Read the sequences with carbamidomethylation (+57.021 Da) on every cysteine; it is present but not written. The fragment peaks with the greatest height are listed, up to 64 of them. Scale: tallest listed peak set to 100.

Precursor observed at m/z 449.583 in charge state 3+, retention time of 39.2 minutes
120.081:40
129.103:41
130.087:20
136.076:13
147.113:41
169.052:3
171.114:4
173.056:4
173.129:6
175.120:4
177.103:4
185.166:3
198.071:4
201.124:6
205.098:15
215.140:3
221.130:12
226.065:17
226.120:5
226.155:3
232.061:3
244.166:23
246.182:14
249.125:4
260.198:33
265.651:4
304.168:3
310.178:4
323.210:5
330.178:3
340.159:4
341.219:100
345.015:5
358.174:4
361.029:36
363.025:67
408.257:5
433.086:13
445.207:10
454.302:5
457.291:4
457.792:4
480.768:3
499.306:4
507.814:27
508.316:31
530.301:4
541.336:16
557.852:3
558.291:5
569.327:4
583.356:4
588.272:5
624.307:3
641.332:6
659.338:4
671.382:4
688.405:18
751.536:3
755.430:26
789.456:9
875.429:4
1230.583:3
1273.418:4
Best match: NKN[Deamidated]SLTFSIPPK
Est. probability: 0.75
Alternative assignments: N[Deamidated]KNSLTFSIPPK, probability 0.25
Taxon: Homo sapiens
Observed mass: 1345.727 Da
Marked peaks under the best match: 120.08: immonium F; 129.10: y1-H2O; 130.09: y1-NH3; 147.11: y1; 171.11: y3++; 173.13: internal SL-CO; 201.12: internal SL; 215.14: internal LT; 221.13: internal TF-CO; 226.12: b2-NH3; 226.16: y2-H2O; 244.17: y2; 249.13: internal TF; 323.21: y3-H2O; 330.18: a3; 340.16: b3-H2O; 341.22: y3; 358.17: b3; 445.21: b4; 454.30: y4; 541.34: y5; 558.29: b5; 641.33: b6-H2O; 659.34: b6; 671.38: y6-NH3; 688.41: y6; 789.46: y7; 875.43: b8-H2O

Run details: The sample analysed here came from Homo sapiens. Fragmentation was carried out by HCD.